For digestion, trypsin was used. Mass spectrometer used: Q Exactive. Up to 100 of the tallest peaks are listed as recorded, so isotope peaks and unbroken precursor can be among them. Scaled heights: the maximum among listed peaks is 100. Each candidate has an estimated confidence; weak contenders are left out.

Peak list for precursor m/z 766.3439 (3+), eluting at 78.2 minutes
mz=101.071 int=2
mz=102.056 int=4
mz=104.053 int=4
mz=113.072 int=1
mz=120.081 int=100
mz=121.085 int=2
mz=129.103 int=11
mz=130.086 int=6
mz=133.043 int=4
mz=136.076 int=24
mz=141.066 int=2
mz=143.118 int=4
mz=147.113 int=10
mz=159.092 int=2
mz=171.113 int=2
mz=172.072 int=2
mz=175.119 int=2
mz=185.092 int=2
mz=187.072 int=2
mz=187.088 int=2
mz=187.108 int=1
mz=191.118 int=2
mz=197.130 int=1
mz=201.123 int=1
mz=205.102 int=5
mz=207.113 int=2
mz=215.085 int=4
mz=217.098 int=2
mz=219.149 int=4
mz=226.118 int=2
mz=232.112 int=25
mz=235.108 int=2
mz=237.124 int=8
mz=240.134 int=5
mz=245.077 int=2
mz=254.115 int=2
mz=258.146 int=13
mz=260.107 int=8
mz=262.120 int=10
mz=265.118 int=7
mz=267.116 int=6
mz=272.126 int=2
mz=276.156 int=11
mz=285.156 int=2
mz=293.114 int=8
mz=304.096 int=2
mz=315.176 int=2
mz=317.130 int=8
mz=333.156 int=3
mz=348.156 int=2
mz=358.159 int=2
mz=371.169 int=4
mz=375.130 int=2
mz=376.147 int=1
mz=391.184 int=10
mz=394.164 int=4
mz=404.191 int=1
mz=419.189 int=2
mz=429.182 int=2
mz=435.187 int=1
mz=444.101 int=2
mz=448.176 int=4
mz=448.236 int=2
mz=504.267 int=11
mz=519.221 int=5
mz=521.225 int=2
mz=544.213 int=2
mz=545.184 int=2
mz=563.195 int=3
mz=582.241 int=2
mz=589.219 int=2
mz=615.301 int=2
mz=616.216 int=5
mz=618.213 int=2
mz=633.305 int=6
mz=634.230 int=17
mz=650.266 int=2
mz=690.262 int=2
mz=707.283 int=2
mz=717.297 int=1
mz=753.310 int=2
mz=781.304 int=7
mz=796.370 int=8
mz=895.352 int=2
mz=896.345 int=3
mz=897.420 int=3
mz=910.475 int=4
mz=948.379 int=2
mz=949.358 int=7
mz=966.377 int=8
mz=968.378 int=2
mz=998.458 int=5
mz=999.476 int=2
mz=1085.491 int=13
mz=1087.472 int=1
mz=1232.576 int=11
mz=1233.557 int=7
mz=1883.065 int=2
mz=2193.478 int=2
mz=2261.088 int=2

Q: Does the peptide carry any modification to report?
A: Yes, it carries carbamidomethylation on C1.

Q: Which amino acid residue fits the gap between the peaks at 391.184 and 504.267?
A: The gap is 113.083, which matches leucine or isoleucine (L/I), residue mass 113.084.

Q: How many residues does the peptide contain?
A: 20 amino acid residues.

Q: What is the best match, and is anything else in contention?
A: {"C(cam)VGMDAFNAVFSTTYELDEK": "secure"}

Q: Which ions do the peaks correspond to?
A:
m/z 147.113: y1 +K
m/z 276.156: y2 +E
m/z 391.184: y3 +D
m/z 504.267: y4 +L
m/z 633.305: y5 +E
m/z 796.370: y6 +Y
m/z 897.420: y7 +T
m/z 998.458: y8 +T
m/z 1085.491: y9 +S
m/z 1232.576: y10 +F
m/z 260.107: b2 +C(cam)V
m/z 317.130: b3 +G
m/z 448.176: b4 +M
m/z 563.195: b5 +D
m/z 634.230: b6 +A
m/z 781.304: b7 +F
m/z 895.352: b8 +N
m/z 966.377: b9 +A
m/z 129.103: y1-H2O
m/z 130.086: y1-NH3
m/z 258.146: y2-H2O
m/z 187.088: y3-H2O^2
m/z 615.301: y5-H2O
m/z 545.184: b5-H2O
m/z 616.216: b6-H2O
m/z 948.379: b9-H2O
m/z 949.358: b9-NH3
m/z 133.043: a1
m/z 232.112: a2
m/z 753.310: a7
m/z 143.118: int. AV-CO
m/z 171.113: int. AV
m/z 187.072: int. DA
m/z 207.113: int. FS-CO
m/z 217.098: int. FS-H2O
m/z 235.108: int. FS
m/z 237.124: int. TY-CO
m/z 245.077: int. DE
m/z 262.120: int. FN
m/z 265.118: int. TY
m/z 285.156: int. NAV
m/z 293.114: int. YE
m/z 304.096: int. GMD
m/z 333.156: int. AFN
m/z 358.159: int. ELD
m/z 394.164: int. TYE
m/z 404.191: int. AFNA
m/z 521.225: int. YELD
m/z 102.056: imm(E)
m/z 104.053: imm(M)
m/z 120.081: imm(F)
m/z 136.076: imm(Y)
m/z 121.085: imm(F)+i

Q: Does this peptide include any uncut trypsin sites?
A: Count: 0.

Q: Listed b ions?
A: b2, b3, b4, b5, b6, b7, b8 and b9.

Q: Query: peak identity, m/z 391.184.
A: The peak at m/z 391.184 is assigned to y3, which represents the last 3 residues (DEK), charge 1+.